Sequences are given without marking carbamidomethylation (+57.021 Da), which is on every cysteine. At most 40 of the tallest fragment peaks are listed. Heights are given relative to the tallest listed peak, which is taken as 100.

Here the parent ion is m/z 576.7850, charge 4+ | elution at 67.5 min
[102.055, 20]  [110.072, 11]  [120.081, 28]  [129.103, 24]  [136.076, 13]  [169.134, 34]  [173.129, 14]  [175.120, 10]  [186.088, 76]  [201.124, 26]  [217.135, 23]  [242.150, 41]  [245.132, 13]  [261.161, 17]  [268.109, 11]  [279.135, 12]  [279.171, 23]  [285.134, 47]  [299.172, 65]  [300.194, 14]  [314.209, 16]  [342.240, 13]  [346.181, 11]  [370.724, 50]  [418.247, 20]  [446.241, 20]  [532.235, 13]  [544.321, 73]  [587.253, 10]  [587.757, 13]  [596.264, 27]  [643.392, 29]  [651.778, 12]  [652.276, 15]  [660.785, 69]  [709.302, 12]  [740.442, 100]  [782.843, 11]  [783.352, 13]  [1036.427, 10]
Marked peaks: 175.120: y1, 544.321: y5, 643.392: y6, 740.442: y7, 370.724: y7(2+), 285.134: b2, 532.235: b10(2+), 596.264: b11(2+), 660.785: b12(2+), 782.843: b14(2+), 587.253: b11-H2O(2+), 587.757: b11-NH3(2+), 651.778: b12-H2O(2+), 652.276: b12-NH3(2+), 102.055: imm. E, 110.072: imm. H, 120.081: imm. F, 783.352: b14(2+) M+1
First choice: FHSEGPHVGDQEPFPVGVNVR
Chance of being right: 0.90
Chemical formula: C103H150N30O31; Error: +1.1 ppm; Explained intensity: 52%; Bond coverage: 8 of 20; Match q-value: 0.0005; Protein match: RRM domain-containing protein (AXG93_4324s1470, A0A176W012); Location: 955-975; Precursor neutral mass: 2303.111 Da; Peptide ends: one end was not made by the enzyme

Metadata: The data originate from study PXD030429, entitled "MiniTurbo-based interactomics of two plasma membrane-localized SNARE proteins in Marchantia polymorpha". Species sampled: Marchantia polymorpha. The protein sample was treated with trypsin for digestion. Instrument: Q Exactive (fragmentation by HCD).